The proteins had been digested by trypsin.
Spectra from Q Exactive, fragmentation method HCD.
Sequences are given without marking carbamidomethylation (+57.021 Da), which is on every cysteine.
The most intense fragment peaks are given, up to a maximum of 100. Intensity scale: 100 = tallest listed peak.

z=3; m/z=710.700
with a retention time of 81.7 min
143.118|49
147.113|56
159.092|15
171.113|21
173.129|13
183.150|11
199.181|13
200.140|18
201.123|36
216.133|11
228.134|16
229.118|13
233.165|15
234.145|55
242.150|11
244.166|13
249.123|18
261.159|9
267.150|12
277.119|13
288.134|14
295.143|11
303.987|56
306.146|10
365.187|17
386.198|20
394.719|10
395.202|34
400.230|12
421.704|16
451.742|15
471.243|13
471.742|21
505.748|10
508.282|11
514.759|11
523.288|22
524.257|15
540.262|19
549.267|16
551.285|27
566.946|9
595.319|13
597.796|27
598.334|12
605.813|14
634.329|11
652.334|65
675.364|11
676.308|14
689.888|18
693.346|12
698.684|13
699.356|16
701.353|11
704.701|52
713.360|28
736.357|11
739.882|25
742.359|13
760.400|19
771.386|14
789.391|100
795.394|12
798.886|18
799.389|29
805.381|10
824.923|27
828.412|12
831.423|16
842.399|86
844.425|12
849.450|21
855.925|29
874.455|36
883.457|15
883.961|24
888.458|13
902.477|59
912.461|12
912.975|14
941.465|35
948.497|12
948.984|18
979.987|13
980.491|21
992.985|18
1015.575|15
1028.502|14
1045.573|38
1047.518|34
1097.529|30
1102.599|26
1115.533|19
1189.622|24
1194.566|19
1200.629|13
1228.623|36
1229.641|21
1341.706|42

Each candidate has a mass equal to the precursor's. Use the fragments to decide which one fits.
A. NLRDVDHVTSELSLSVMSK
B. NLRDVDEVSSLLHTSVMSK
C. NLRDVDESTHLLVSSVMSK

Candidate B: NLRDVDEVSSLLHTSVMSK. The matched b and y ions number 9 for A, 29 for B and 11 for C.

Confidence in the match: secure
Peak assignments: y7 789.391, b7 842.399, y6 652.334, y8 902.477, y1 147.113, y2 234.145, precursor-H2O^3 704.701, b12 1341.706, SL internal 201.123, b11 1228.623, b16-H2O^2 874.455, b8 941.465, y7^2 395.202, b10-H2O 1097.529, b6 713.360, b15-H2O^2 824.923, y5 551.285, y10 1102.599, b13^2 739.882, y11 1189.622, b16^2 M+1 883.961, y7-H2O^2 386.198, b10 1115.533, b17^2 948.984, a2 200.140, y3 365.187, b2 228.134, b10-H2O^2 549.267, b7^2 421.704, y8^2 451.742, y9 1015.575, b16^2 883.457, b9 1028.502, b11-H2O^2 605.813, y7-H2O 771.386, EV internal 229.118, y11^2 595.319, a11 1200.629, SL-CO internal 173.129, b8^2 471.243, b5 598.334, y9^2 508.282, b9^2 514.759, y2-H2O 216.133, y6-H2O 634.329, b9-H2O^2 505.748